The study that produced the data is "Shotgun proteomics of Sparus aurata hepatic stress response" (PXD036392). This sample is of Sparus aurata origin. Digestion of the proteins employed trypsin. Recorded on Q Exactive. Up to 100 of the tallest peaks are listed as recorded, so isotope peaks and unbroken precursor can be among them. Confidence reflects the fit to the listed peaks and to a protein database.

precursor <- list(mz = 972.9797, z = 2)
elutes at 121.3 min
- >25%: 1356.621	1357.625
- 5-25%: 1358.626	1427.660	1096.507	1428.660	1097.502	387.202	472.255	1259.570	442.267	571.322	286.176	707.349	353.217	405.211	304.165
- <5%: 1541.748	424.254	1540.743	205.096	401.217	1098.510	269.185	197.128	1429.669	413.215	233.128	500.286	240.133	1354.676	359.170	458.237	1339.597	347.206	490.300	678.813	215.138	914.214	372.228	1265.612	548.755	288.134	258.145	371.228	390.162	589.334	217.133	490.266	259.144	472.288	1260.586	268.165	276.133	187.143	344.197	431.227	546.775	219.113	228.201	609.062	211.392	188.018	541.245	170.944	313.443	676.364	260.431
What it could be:
- FGVTLAPYPYEIC[Carbamidomethyl]ATSR (confidence 0.99)
Chemical formula: C89H133N21O26S
Error: -0.1 ppm
Matched intensity: 76%
Backbone bonds with an ion: 8 of 16
Protein: Cytochrome P450, family 2, subfamily P, polypeptide 6 (LOC115591593, A0A671V956)
Location: 511-527
Precursor neutral mass: 1943.945 Da
Order taken from the database: F1-G2, P9-E11, I12-R17
Annotated peaks: 187.143 = int. TL-CO; 197.128 = int. TL-H2O; 205.096 = b(2); 215.138 = int. TL; 240.133 = int. GVT-H2O; 258.145 = int. GVT; 268.165 = int. TLA-H2O; 286.176 = int. TLA; 304.165 = b(3); 371.228 = int. GVTL; 387.202 = b(4)-H2O; 390.162 = int. PYE; 405.211 = b(4); 500.286 = b(5)-H2O; 548.755 = y(9)²⁺; 571.322 = b(6)-H2O; 589.334 = b(6); 678.813 = y(11)²⁺; 707.349 = y(6); 1096.507 = y(9); 1097.502 = y(9)+i; 1098.510 = y(9)+2i; 1259.570 = y(10); 1339.597 = y(11)-NH3; 1356.621 = y(11); 1357.625 = y(11)+i; 1358.626 = y(11)+2i; 1427.660 = y(12); 1428.660 = y(12)+i; 1429.669 = y(12)+2i; 1540.743 = y(13); 1541.748 = y(13)+i